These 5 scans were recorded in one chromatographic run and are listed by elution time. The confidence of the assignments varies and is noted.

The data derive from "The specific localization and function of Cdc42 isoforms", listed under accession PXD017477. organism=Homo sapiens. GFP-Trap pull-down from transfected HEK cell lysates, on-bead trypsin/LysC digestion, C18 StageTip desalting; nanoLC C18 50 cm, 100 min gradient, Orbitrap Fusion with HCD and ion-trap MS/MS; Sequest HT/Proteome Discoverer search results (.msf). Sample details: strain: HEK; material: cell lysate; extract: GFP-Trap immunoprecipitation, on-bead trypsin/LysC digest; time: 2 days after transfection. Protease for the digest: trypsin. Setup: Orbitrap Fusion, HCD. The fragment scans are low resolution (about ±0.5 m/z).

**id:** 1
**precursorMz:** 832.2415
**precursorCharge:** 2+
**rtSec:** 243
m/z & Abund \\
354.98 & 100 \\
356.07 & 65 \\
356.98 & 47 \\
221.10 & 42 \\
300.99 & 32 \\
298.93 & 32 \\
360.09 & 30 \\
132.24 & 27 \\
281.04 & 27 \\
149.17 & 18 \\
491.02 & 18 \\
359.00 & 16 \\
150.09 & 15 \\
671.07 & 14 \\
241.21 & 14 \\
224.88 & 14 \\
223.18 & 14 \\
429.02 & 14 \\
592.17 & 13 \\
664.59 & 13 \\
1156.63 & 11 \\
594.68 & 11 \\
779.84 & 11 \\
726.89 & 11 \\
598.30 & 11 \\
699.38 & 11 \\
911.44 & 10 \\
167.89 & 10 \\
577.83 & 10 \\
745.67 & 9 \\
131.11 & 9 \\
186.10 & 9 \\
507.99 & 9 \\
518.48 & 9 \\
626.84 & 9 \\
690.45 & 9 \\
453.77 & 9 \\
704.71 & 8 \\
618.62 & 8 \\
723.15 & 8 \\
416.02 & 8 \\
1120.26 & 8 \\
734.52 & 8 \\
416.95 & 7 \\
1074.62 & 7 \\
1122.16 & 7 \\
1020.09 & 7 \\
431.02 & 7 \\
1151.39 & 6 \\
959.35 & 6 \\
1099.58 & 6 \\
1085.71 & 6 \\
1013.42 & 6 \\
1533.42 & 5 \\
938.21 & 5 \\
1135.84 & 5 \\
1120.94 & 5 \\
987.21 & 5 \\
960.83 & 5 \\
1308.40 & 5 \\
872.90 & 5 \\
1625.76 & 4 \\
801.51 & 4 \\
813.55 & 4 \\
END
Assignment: none found

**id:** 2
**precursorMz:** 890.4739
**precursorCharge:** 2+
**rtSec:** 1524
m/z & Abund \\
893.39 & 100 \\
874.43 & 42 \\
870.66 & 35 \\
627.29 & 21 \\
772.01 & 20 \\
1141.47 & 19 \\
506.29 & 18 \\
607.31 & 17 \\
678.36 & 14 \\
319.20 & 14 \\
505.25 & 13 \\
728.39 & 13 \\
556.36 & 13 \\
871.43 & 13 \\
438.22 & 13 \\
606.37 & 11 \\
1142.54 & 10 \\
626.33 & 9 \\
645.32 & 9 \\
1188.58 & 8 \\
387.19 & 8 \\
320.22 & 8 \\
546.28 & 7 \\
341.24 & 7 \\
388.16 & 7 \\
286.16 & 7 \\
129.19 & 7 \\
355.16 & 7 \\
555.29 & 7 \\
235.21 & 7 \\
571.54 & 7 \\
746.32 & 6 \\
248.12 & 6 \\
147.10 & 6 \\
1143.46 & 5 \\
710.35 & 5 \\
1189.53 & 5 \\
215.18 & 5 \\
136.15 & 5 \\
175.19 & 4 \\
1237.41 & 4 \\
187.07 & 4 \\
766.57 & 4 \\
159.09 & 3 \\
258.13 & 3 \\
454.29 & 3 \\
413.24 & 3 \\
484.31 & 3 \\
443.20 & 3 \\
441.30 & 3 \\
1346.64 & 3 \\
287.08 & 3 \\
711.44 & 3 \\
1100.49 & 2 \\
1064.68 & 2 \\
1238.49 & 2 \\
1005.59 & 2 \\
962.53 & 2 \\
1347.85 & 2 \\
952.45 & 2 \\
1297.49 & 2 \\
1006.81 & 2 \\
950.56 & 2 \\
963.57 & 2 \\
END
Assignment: unidentified

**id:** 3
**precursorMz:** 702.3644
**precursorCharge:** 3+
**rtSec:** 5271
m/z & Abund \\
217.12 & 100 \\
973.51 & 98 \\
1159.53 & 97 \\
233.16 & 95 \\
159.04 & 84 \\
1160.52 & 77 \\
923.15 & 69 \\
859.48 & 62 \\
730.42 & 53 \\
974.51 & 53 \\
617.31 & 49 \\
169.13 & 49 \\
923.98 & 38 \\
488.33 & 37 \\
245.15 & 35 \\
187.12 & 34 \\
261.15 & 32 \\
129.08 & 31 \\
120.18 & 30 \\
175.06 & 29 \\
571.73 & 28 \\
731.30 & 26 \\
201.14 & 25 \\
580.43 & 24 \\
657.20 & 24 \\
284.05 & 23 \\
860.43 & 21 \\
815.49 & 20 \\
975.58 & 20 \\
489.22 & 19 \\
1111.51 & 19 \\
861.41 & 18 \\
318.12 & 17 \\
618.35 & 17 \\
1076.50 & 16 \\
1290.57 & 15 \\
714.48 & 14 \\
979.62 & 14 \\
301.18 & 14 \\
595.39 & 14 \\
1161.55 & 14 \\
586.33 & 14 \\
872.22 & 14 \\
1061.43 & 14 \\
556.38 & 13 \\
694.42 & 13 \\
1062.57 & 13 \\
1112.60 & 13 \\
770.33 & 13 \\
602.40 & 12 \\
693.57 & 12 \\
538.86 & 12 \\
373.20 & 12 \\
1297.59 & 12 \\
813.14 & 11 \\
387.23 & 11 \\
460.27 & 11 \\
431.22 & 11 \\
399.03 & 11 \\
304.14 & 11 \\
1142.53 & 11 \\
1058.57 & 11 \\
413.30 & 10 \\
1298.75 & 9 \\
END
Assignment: FLSESLMWHISSQVAELK
How sure: 0.95
Annotation: 120.18: imm. F | 129.08: y1-H2O | 159.04: imm. W | 233.16: a2 | 261.15: b2 | 431.22: y8++ | 460.27: y4 | 556.38: y10++ | 923.15: y16++ | 979.62: y17++ | 1111.51: y10 | 1112.60: y10 iso1 | 1297.59: y11 | 1298.75: y11 iso1

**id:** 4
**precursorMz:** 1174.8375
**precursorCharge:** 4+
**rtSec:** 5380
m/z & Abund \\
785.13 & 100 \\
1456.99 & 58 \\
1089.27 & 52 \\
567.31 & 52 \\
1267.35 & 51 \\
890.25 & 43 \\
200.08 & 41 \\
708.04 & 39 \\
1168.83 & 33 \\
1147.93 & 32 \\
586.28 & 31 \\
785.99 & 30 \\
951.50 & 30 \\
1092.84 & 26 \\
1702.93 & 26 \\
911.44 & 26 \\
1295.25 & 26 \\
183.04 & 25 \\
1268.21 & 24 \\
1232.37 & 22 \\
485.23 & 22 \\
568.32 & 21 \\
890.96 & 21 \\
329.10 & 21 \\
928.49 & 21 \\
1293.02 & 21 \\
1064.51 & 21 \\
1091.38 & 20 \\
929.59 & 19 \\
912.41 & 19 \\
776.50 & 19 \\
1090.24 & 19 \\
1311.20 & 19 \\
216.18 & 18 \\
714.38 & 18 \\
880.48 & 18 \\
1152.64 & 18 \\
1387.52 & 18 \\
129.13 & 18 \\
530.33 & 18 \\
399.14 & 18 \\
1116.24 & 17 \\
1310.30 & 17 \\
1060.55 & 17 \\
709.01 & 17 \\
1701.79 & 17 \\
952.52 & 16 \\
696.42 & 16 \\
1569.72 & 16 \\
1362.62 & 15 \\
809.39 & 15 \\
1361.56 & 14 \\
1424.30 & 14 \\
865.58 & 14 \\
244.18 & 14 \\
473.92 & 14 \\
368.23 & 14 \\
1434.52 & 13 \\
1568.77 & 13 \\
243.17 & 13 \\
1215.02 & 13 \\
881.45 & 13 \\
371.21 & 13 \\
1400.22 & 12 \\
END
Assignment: unassigned

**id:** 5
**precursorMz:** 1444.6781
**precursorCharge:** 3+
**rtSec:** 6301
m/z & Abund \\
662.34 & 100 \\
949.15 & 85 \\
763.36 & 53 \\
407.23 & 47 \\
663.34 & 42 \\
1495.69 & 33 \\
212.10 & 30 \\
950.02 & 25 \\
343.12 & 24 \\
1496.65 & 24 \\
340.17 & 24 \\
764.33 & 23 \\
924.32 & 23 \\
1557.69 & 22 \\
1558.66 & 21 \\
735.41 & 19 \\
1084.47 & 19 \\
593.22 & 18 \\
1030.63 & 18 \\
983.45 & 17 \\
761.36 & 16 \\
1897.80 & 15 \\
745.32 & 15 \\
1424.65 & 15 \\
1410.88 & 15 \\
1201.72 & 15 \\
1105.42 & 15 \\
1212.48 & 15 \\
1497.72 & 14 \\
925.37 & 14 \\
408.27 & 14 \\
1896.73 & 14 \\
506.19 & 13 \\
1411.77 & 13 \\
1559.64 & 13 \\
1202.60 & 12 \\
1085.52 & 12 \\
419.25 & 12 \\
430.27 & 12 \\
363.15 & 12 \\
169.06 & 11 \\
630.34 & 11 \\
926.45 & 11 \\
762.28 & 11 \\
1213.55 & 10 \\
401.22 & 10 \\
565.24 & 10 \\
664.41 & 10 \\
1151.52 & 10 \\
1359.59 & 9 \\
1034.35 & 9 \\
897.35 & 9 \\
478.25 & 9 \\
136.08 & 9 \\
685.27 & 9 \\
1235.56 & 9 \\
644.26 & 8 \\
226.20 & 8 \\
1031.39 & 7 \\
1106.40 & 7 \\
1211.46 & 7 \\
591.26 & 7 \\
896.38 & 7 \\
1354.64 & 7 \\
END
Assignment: unassigned